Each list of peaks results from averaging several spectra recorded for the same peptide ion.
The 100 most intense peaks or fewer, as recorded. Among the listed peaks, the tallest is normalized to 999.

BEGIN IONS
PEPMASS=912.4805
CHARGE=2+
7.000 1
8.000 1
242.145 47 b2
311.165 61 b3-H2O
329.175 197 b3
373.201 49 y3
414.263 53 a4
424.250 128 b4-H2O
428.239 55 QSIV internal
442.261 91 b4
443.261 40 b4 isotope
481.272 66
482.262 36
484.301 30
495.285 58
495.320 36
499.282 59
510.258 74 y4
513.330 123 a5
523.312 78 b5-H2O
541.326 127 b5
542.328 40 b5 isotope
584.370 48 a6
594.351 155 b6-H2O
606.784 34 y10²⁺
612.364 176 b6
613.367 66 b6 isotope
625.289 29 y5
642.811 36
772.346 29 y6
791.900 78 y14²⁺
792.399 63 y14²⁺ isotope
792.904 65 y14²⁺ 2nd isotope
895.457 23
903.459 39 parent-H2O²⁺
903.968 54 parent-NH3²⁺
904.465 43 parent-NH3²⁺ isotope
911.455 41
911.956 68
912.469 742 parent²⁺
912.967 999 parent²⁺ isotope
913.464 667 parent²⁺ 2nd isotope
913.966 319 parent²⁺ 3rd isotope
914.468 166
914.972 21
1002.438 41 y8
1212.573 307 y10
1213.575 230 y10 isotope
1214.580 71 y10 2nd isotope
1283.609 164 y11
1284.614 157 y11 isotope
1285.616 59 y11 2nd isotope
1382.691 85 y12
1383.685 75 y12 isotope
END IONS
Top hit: LQSIVAPLTEFDHPEK
Confidence: 0.99
PTMs: none
Explained intensity: 90%
Organism: Zea mays
Stretches of unproven order: L1-Q2, P7-L8, T9-E10, P14-K16

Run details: The analysed material came from Zea mays. For these spectra the fragmentation method was CID.